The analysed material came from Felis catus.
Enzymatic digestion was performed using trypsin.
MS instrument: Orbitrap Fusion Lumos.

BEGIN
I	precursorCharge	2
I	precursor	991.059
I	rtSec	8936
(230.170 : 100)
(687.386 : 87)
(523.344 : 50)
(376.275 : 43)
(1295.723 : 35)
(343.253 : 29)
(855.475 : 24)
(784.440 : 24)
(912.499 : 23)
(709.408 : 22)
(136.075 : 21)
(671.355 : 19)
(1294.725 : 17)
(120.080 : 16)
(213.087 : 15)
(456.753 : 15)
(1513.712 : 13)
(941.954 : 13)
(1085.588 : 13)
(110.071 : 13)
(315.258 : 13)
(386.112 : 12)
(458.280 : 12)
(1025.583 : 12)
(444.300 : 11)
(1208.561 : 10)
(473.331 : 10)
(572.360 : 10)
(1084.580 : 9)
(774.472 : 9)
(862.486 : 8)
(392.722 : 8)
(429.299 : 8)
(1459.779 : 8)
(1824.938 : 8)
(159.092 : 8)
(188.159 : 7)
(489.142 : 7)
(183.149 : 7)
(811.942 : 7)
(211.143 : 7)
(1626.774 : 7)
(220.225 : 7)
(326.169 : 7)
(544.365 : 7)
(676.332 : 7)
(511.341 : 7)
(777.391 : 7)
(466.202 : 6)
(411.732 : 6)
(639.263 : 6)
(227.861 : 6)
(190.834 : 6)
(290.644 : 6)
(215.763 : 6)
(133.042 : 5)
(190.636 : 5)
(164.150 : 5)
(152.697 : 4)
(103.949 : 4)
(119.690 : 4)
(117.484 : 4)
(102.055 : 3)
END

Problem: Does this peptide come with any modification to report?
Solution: Yes. Modification(s): a TMT 6/10/11-plex tag on the N-terminus and a TMT 6/10/11-plex tag on K14.

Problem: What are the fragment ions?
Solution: 376.275 (y1) | 523.344 (y2) | 709.408 (y4) | 1084.580 (y7) | 1294.725 (y9) | 343.253 (b1) | 444.300 (b2) | 572.360 (b4) | 687.386 (b5) | 784.440 (b6) | 315.258 (a1) | 473.331 (a3) | 544.365 (a4) | 326.169 (int. DPI) | 120.080 (imm(F)) | 230.170 (intact tag)

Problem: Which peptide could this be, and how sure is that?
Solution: {"[TMT6plex]-LTGADPIFIDADFK[TMT6plex]": "99%"}

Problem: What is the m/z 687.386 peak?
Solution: The peak at m/z 687.386 is the ion b5, which here means the first 5 residues (LTGAD), charge 1+.

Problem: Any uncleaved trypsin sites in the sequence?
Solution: It has none.

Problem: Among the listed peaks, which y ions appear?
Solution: y1, y2, y4, y7 and y9.

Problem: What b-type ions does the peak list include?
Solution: b1, b2, b4, b5 and b6.